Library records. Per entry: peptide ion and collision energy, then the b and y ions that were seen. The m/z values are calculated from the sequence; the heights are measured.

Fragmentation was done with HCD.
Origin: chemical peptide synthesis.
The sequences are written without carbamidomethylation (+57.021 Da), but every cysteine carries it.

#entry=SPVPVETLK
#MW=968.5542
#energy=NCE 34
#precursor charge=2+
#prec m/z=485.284
[147.113, 6] (y1);[185.092, 49] (b2);[260.197, 4] (y2);[284.160, 11] (b3);[343.708, 16] (y6^2+)
[361.245, 12] (y3);[381.213, 1] (b4);[393.242, 1] (y7^2+);[441.768, 1] (y8^2+);[490.287, 13] (y4)
[589.356, 8] (y5);[686.408, 100] (y6);[785.477, 14] (y7);[882.529, 1] (y8)

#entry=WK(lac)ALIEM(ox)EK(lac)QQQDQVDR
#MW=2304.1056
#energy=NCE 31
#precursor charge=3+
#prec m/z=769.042
[175.119, 32] (y1);[195.111, 2] (y3^2+);[290.146, 15] (y2);[387.203, 9] (b2);[389.214, 6] (y3)
[407.229, 2] (b6^2+);[458.240, 100] (b3);[517.273, 8] (y4);[571.324, 17] (b4);[608.799, 8] (y9^2+)
[632.300, 14] (y5);[645.326, 4] (b9^2+);[673.321, 1] (y10^2+);[760.358, 33] (y6);[811.360, 2] (y12^2+)
[813.451, 4] (b6);[888.417, 26] (y7);[924.444, 1] (y14^2+);[960.486, 6] (b7);[1016.476, 15] (y8)
[1066.004, 1] (b16^2+);[1089.529, 10] (b8);[1216.592, 7] (y9);[1345.634, 2] (y10);[1417.703, 4] (b10)

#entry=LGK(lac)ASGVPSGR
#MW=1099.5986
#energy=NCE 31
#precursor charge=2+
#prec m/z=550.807
[171.113, 5] (b2);[175.119, 24] (y1);[232.140, 1] (y2);[319.172, 2] (y3);[330.177, 5] (y7^2+)
[371.229, 62] (b3);[416.225, 67] (y4);[442.266, 15] (b4);[465.754, 8] (y9^2+);[494.265, 6] (y10^2+)
[515.294, 11] (y5);[529.298, 5] (b5);[572.315, 34] (y6);[586.320, 1] (b6);[659.347, 100] (y7)
[685.388, 1] (b7);[730.384, 89] (y8);[930.500, 6] (y9);[987.522, 14] (y10)